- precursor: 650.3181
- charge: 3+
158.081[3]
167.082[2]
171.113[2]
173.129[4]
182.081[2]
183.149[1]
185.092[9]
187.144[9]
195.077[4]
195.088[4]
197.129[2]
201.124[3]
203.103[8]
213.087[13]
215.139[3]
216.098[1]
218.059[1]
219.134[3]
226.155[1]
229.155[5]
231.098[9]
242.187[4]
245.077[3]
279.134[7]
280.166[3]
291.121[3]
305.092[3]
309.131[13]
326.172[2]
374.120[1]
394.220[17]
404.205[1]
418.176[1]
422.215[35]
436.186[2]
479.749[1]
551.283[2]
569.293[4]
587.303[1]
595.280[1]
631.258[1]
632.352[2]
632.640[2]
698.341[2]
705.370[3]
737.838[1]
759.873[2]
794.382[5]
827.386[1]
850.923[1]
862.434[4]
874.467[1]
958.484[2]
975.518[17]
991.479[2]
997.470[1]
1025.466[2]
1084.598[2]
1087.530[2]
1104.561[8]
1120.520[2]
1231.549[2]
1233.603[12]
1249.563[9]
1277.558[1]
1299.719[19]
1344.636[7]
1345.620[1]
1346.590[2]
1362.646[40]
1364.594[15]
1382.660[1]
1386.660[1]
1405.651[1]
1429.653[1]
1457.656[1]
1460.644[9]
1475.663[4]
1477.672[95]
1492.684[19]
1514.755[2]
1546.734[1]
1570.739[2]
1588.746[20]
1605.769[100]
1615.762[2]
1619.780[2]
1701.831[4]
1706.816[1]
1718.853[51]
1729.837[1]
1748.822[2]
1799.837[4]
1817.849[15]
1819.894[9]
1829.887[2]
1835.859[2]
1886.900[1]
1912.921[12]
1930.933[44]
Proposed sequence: ETLKDEEENRRIC[+57.0215]GSL
Reliability: 99%
Modifications: carbamidomethylation on C13
Formula: C78H133N25O31S
Monoisotopic mass: 1947.9320 Da
Share of listed intensity explained: 62%
Cleavages seen: 12 of 15
Protein: Synaptonemal complex protein 4 (syp-4, Q9N5K3)
Position in protein: 243-258
Measured neutral mass: 1947.932 Da
Fragment annotation: 187.144: internal TL-28, 197.129: internal TL-18, 201.124: y2-18, 203.103: a2, 213.087: b2-18, 215.139: internal TL, 218.059: internal C[+57.0215]G, 219.134: y2, 231.098: b2, 242.187: internal LK, 245.077: internal DE, 305.092: internal C[+57.0215]GS, 326.172: b3-18, 374.120: internal DEE, 418.176: y4-18, 436.186: y4, 479.749: y8-17^2, 569.293: b5-18, 587.303: b5, 698.341: b6-18, 705.370: y6, 794.382: y13-18^2, 827.386: b7-18, 850.923: y14-18^2, 958.484: y8-17, 975.518: y8, 1087.530: y9-17, 1104.561: y9, 1233.603: y10, 1344.636: y11-18, 1345.620: y11-17, 1362.646: y11, 1382.660: b11-18, 1460.644: y12-17, 1477.672: y12, 1588.746: y13-17, 1605.769: y13, 1701.831: y14-17, 1718.853: y14, 1799.837: b15-18, 1817.849: b15, 1819.894: y15

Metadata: Organism: Caenorhabditis elegans. Recorded for this sample: strain: syp-4::ha(ie29); gfp::cosa-1(meIs8); genotype: HA-tagged SYP-4, GFP-tagged COSA-1; material: meiotic nuclei from germline; time: young adult (48 hours after L1); medium: peptone-enriched nematode growth medium with E. coli OP50; treatment: bait: anti-HA antibody (SYP-4::HA); extract: anti-HA immunoprecipitation, in-gel digestion. Proteins were digested with chymotrypsin.